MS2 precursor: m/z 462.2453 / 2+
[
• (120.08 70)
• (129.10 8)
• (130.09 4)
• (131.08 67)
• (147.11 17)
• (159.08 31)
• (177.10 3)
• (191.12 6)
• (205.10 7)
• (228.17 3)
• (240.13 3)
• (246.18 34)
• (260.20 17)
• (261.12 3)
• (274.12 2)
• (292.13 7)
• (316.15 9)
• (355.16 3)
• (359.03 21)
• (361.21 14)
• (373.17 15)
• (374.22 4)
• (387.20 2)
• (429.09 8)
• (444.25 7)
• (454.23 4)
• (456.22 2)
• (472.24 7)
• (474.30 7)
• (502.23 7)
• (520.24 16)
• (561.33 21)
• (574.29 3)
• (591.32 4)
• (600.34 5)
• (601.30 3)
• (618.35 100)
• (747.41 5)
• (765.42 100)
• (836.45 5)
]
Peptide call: SAFGSLDVK (prob. 0.99)
Mods: none
Theoretical neutral mass: 922.4760 Da
Matched intensity: 82%
Organism: Trichoplusia ni
Measured neutral mass: 922.476 Da
Residues the ladder does not order: none
Peak identities: immonium F (120.08); y1-H2O (129.10); y1-NH3 (130.09); a2 (131.08); y1 (147.11); b2 (159.08); FG-CO internal (177.10); FG internal (205.10); y2-H2O (228.17); y2 (246.18); FGS-H2O internal (274.12); FGS internal (292.13); SLD internal (316.15); y3 (361.21); GSLD internal (373.17); y4 (474.30); y5 (561.33); y6-H2O (600.34); y6 (618.35); y7-H2O (747.41); y7 (765.42); y8 (836.45)

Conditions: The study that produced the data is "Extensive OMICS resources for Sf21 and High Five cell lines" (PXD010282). Organisms in this study: Spodoptera frugiperda and Trichoplusia ni. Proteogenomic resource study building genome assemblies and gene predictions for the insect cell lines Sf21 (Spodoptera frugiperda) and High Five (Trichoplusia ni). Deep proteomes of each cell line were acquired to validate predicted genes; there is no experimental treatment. Conditions of this sample: strain: High Five; material: cells; extract: tryptic peptides, high pH reversed-phase prefractionated; method: MaxQuant Andromeda peak list, HCD FTMS. Proteins were proteolysed with trypsin. Fragment peaks have been charge-reduced to 1+ wherever their charge could be determined.